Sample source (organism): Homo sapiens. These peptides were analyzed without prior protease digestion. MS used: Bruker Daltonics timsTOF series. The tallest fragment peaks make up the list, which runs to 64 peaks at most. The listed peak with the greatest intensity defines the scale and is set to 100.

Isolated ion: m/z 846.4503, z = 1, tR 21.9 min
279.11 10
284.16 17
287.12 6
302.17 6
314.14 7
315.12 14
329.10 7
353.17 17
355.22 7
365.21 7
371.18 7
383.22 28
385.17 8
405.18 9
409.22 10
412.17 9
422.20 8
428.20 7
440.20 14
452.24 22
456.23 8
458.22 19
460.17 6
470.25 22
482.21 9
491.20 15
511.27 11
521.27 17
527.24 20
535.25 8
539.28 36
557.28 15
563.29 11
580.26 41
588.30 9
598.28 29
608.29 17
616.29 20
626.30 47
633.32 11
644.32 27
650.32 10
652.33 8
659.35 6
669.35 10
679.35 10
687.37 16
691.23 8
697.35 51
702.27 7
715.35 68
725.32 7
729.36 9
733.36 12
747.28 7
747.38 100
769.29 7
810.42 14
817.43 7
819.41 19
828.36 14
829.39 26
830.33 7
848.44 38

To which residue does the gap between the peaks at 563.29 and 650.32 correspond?
For a gap of 87.03, the match is serine (S), with residue mass 87.03.

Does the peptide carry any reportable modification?
The answer is no.

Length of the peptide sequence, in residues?
9 amino acid residues.

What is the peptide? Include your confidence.
VPSVSSSAL
Reliability: 0.99

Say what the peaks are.
563.29 -> y6; 650.32 -> y7; 747.38 -> y8; 284.16 -> b3; 383.22 -> b4; 470.25 -> b5; 557.28 -> b6; 644.32 -> b7; 715.35 -> b8; 729.36 -> y8-H2O; 365.21 -> b4-H2O; 452.24 -> b5-H2O; 539.28 -> b6-H2O; 626.30 -> b7-H2O; 697.35 -> b8-H2O; 371.18 -> internal PSVS; 458.22 -> internal PSVSS

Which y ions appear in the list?
y6, y7 and y8.